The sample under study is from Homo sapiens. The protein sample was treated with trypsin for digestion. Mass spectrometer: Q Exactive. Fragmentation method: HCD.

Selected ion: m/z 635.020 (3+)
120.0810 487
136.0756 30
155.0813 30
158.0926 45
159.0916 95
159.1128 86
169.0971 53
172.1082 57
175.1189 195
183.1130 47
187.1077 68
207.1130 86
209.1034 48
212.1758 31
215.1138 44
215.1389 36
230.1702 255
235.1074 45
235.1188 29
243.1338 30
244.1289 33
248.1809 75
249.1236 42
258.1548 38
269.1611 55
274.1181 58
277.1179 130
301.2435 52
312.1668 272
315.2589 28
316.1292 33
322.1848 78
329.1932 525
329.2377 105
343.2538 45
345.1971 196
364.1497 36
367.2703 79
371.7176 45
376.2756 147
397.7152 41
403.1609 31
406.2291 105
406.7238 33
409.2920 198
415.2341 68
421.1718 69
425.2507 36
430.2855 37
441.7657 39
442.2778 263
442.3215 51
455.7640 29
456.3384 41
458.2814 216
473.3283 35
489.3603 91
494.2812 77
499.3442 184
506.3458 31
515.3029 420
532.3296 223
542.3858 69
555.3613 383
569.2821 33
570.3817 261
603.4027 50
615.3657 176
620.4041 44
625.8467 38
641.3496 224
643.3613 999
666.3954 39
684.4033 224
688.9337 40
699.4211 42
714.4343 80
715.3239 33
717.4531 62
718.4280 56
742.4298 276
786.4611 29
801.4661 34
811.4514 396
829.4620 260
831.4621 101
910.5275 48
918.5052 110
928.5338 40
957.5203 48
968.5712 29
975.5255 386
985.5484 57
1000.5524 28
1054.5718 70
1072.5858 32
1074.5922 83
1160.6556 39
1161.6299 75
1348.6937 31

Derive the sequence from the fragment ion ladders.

Neutral precursor mass: 1902.038 Da, from m/z 635.020 at charge 3+.

y ions read from the C-terminal end; the starting point is water plus a proton (19.018):
y1 175.1189: +156.1011 = R
y3 329.1932: +154.0743 = tentatively G + P, order unknown
y4 442.2778: +113.0846 = L/I
y5 555.3613: +113.0835 = L/I
y6 684.4033: +129.0420 = E
y8 918.5052: +234.1019 = tentatively A + Y, or F + S, or H + P, order unknown
y9 975.5255: +57.0203 = G
y10 1074.5922: +99.0667 = V
y11 1161.6299: +87.0377 = S
Mass difference, last y ion to MH+: 741.42 = unidentified residues

b-ion ladder, read starting at the N-terminus, from a single proton (1.007):
b1 345.1971: +344.1898 = D with the terminal +229.16
b2 458.2814: +113.0843 = L/I
b3 515.3029: +57.0215 = G
b4 643.3613: +128.0584 = Q
b5 742.4298: +99.0685 = V
b6 829.4620: +87.0322 = S
b7 928.5338: +99.0718 = V
b8 985.5484: +57.0146 = G
b9 1072.5858: +87.0374 = S
b11 1348.6937: +276.1079 = tentatively E + F, order unknown

The complement of y 684.4033 lies 147.06 from b 1072.5858: F

Result: [TMT6plex]-DLGQVSVGSFELL(154.0743 Da)R, incomplete where a mass is shown. Leu and Ile weigh the same, so both are written L.

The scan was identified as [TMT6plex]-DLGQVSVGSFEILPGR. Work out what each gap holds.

The gap of 154.0743 is PG, calculated 154.074.
Its calculated mass is 1902.041 Da, and the precursor gives 1902.038.

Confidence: confident, 99%
Fragment assignments:
  643.3613 b4+
  329.1932 y3+
  120.0810 immonium F
  515.3029 b3+
  811.4514 b6-H2O+
  975.5255 y9+
  555.3613 y5+
  742.4298 b5+
  312.1668 y3-NH3+
  442.2778 y4+
  829.4620 b6+
  230.1702 cleaved tag
  684.4033 y6+
  458.2814 b2+
  345.1971 b1+
  175.1189 y1+
  615.3657 a4+
  277.1179 internal FE
  918.5052 y8+
  159.1128 internal VS-CO
  207.1130 internal SF-CO
  1074.5922 y10+
  714.4343 a5+
  1161.6299 y11+
  1054.5718 b9-H2O+
  421.1718 internal GSFE
  187.1077 internal VS
  985.5484 b8+
  169.0971 internal VS-H2O
  957.5203 y9-H2O+
  910.5275 b7-H2O+
  158.0926 y1-NH3+
  235.1074 internal SF
  215.1138 y2-NH3+
  249.1236 internal FE-CO
  928.5338 b7+
  666.3954 y6-H2O+
  430.2855 a2+
  364.1497 internal SFE
  425.2507 y4-NH3+
  215.1389 internal EI-CO
  801.4661 a6+
  244.1289 internal SVG
  1072.5858 b9+
  1348.6937 b11+
  155.0813 internal PG
  243.1338 internal EI